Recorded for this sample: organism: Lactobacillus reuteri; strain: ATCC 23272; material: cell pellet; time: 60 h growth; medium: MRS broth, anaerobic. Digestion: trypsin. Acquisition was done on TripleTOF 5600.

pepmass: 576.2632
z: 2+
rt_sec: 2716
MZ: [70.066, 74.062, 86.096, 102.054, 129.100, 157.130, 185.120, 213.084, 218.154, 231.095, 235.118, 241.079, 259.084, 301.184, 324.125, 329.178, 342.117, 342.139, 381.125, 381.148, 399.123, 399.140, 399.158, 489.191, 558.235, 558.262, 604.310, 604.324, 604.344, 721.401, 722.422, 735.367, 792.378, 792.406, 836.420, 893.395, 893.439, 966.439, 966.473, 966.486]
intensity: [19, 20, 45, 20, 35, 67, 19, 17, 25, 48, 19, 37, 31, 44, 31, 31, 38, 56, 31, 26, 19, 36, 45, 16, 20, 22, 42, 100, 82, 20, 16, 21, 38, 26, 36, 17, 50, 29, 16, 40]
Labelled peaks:
74.062: T immonium
102.054: a1
129.100: y1-H2O
218.154: y2
231.095: a2
241.079: b2-H2O
259.084: b2
329.178: y3-H2O
342.139: b3-H2O
399.158: b4-H2O
604.324: y6
735.367: y7
792.378: y8
893.439: y9
Best match: EETGMGTVEAK - 0.99
PTMs: none; Calculated mass: 1150.5176 Da; Error: -5.0 ppm; Share of listed intensity explained: 41%; Bonds covered: 5 of 10; Source protein: LSU ribosomal protein L29P (Lreu_1735, A5VMA0); Position in protein: 89-99; Precursor neutral mass: 1150.512 Da